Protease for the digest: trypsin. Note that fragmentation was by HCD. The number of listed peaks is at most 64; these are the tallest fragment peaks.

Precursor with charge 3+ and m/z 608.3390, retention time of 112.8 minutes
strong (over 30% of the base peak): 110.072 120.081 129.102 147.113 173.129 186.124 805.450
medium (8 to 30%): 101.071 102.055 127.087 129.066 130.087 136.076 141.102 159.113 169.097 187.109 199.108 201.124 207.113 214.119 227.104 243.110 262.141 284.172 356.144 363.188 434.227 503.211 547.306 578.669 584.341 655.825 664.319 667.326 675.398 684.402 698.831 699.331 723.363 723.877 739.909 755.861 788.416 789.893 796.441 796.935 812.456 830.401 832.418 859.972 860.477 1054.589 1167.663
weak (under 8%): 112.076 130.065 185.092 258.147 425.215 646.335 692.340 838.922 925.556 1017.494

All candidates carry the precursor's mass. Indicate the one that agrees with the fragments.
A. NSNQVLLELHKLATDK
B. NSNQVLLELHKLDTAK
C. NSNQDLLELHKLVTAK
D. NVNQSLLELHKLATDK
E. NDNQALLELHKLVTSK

NVNQSLLELHKLATDK (D).

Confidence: 0.99
Assignments: 147.11 -> y1, 262.14 -> y2, 363.19 -> y3, 434.23 -> y4, 547.31 -> y5, 675.40 -> y6, 812.46 -> y7, 925.56 -> y8, 1054.59 -> y9, 1167.66 -> y10, 584.34 -> y10++, 684.40 -> y12++, 805.45 -> y14++, 214.12 -> b2, 129.10 -> y1-H2O, 130.09 -> y1-NH3, 739.91 -> y13-NH3++, 796.44 -> y14-H2O++, 796.94 -> y14-NH3++, 186.12 -> a2, 173.13 -> int SL-CO, 201.12 -> int SL, 243.11 -> int NQ, 101.07 -> imm(Q), 102.06 -> imm(E), 110.07 -> imm(H)